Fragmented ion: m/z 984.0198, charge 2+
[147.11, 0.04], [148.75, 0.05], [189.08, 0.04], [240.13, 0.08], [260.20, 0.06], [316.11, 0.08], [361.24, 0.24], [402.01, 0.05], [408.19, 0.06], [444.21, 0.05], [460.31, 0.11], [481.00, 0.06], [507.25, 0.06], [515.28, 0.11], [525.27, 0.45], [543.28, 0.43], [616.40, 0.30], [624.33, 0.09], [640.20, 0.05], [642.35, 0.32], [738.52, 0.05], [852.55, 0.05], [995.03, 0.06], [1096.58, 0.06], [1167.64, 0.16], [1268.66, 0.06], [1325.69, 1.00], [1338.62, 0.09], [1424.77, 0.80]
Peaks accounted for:
147.11  y1
260.20  y2
316.11  b3
361.24  y3
444.21  b4
460.31  y4
515.28  a5
525.27  b5-H2O
543.28  b5
616.40  y6
624.33  b6-H2O
642.35  b6
1096.58  y10
1167.64  y11
1268.66  y12
1325.69  y13
1424.77  y14
Leading candidate: EGEKVVGTATYTDGVVTLK
Reliability: high
Mods: none
Share of listed intensity explained: 86%
Bonds covered: 12 of 18
From protein: Heat-shock protein Hsp21 (hsp21, A0A060HNM8)
Protein positions: 98-116
Taxon: Nitrososphaera viennensis

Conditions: The material is from Nitrososphaera viennensis EN76. Experimental condition: strain: EN76; material: cells; treatment: copper limitation (TETA chelator); time: 13 days; extract: TRIzol protein extract. The proteins had been digested by trypsin. The instrument was Q Exactive Plus. Charge deconvolution was applied to those fragments whose charge was readable.